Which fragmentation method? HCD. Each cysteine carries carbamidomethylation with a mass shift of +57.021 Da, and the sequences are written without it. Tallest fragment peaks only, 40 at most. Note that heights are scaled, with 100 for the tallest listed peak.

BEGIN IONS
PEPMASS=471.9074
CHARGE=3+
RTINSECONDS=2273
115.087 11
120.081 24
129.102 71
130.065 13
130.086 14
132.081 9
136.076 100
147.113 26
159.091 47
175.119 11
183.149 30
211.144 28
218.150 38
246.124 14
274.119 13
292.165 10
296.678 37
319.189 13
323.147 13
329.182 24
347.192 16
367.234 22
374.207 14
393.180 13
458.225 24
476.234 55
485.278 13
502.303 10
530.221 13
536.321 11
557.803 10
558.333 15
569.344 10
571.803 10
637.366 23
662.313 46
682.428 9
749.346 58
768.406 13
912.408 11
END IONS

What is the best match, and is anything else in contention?
* YKPLYSWEEAK (99%)

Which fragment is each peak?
[(147.113, "y1"), (218.150, "y2"), (347.192, "y3"), (476.234, "y4"), (662.313, "y5"), (749.346, "y6"), (912.408, "y7"), (292.165, "b2"), (502.303, "b4"), (129.102, "y1-18"), (130.086, "y1-17"), (329.182, "y3-18"), (458.225, "y4-18"), (323.147, "y5-17(2+)"), (485.278, "b4-17"), (183.149, "int(PL-28)"), (211.144, "int(PL)"), (246.124, "int(SW-28)"), (274.119, "int(SW)"), (374.207, "int(PLY)"), (136.076, "Imm-Y"), (159.091, "Imm-W")]

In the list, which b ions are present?
b2 and b4.

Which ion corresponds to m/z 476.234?
m/z 476.234: y4, the last 4 residues (EEAK), charge 1+.

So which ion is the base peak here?
Ion: Imm-Y. m/z: 136.076. Corresponds to the immonium ion of tyrosine.

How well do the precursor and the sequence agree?
The mass error is +1.9 ppm, as the calculated m/z is 471.9065.